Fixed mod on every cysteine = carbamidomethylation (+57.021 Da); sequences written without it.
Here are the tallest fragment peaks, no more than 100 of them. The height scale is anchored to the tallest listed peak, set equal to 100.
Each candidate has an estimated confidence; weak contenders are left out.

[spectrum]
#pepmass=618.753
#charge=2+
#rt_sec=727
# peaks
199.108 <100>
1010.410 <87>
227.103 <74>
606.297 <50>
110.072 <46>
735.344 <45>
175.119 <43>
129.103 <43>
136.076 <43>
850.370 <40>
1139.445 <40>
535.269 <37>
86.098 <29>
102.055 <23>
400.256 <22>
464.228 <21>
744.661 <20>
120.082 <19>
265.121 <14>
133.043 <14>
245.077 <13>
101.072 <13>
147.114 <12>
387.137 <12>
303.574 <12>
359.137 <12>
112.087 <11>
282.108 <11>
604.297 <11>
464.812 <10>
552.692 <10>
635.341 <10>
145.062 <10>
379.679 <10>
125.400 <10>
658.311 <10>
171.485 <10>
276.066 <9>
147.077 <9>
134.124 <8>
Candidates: {"PECDEAAASMR": 0.99}
PTMs: only the fixed ones; Chemical formula: C47H77N15O20S2; Calculated monoisotopic mass: 1235.4911 Da; Cleavages seen: 8 of 10; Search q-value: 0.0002; Specificity: one end was not made by the enzyme
Marked peaks:
imm(E): 102.055
imm(R-17): 112.087
imm(C(cam)): 133.043
y1: 175.119
a2: 199.108
b2: 227.103
internal-DE: 245.077
internal-CD: 276.066
a3: 359.137
b3: 387.137
y4: 464.228
y5: 535.269
y6: 606.297
y7: 735.344
y8: 850.370
y9: 1010.410
y10: 1139.445

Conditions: The biological source of the sample is Toxoplasma gondii RH. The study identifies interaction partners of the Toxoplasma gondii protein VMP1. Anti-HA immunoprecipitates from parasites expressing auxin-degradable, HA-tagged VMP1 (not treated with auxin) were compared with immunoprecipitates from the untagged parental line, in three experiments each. Recorded for this sample: strain: RH TIR1; material: tachyzoites grown in human foreskin fibroblasts; genotype: parental (RHTIR1); treatment: no auxin (IAA); time: 48 h post-infection; extract: anti-HA immunoprecipitate. The digesting enzyme was trypsin. For these measurements the instrument was Q Exactive HF and fragmentation was done by HCD.